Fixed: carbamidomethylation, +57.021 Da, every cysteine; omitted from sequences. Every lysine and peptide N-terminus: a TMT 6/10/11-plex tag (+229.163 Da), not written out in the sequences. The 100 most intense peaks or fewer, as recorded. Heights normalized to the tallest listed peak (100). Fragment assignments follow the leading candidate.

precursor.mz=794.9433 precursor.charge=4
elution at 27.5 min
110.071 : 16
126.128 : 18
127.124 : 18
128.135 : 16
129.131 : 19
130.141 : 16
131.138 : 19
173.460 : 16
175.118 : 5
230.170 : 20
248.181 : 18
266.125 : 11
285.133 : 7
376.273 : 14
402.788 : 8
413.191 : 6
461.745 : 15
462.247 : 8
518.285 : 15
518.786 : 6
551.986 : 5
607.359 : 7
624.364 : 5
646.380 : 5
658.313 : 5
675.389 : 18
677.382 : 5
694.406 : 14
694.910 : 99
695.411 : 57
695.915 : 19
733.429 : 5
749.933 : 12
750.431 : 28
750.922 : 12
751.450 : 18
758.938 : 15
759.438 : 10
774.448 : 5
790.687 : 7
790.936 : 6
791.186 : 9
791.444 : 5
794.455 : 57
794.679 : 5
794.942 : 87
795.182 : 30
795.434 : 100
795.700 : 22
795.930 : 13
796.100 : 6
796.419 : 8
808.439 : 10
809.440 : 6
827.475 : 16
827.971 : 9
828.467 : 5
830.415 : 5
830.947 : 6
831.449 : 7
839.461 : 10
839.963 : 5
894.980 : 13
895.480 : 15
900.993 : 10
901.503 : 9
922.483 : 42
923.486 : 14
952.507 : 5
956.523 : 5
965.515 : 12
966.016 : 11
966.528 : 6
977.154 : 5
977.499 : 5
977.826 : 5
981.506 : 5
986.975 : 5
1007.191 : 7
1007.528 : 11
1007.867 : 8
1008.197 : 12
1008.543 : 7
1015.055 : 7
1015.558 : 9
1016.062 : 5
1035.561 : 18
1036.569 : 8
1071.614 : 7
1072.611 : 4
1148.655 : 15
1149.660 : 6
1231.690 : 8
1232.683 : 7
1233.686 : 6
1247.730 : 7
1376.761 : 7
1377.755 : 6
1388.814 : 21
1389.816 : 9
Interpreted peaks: y1 +K 376.273 | y3^2+ +AK 402.788 | y7^2+ 646.380 | y8 +P 1388.814 | y8^2+ 694.910 | y9^2+ +Q 758.938 | y10^2+ +H 827.475 | y10^3+ 551.986 | y11^2+ +F 900.993 | y12^2+ +E 965.515 | y13^2+ +V 1015.055 | y14^2+ +L 1071.614 | b3 +YLT 607.359 | b4 +S 694.406 | b5 +N 808.439 | b6 +N 922.483 | b7 +L 1035.561 | b8 +L 1148.655 | b9 +V 1247.730 | b10 +E 1376.761 | b12^2+ +FH 830.947 | b13^2+ +Q 894.980 | y9-H2O^2+ 749.933 | y9-NH3^2+ 750.431 | y12-H2O^2+ 956.523 | prec-NH3^4+ 790.687 | prec^4+ 794.942 | int. HQ 266.125 | int. FH 285.133 | int. FHQ 413.191 | immonium H 110.071 | intact tag 230.170 | reporter ion 126.128 | reporter ion 127.124 | reporter ion 128.135 | reporter ion 129.131 | reporter ion 130.141 | reporter ion 131.138 | y8^2+ isotope 695.411 | y8^2+ 2nd isotope 695.915 | y9^2+ isotope 759.438 | prec-NH3^4+ isotope 790.936 | prec-NH3^4+ 2nd isotope 791.186 | b5 isotope 809.440 | y10^2+ isotope 827.971 | y10^2+ 2nd isotope 828.467 | b12^2+ isotope 831.449 | b13^2+ isotope 895.480 | b6 isotope 923.486 | y12^2+ isotope 966.016 | y13^2+ isotope 1015.558 | y13^2+ 2nd isotope 1016.062 | b7 isotope 1036.569 | b8 isotope 1149.660 | b10 isotope 1377.755 | y8 isotope 1389.816
Interpretation: YLTSNNLLVEFHQPQTEEAKK (confidence 0.99)
Modified residues: only the fixed ones; Chemical formula: C135[13C]12H233N32[15N]3O42; Calculated monoisotopic mass: 3175.7486 Da; Intensity explained: 62%; Backbone bonds with an ion: 14 of 20; Observed mass: 3175.744 Da

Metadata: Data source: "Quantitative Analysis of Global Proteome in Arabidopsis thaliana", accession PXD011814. Sampled organism(s): Arabidopsis thaliana. Experimental condition: material: seedling. The sample was digested using trypsin. Recorded with HCD fragmentation (instrument: Q Exactive).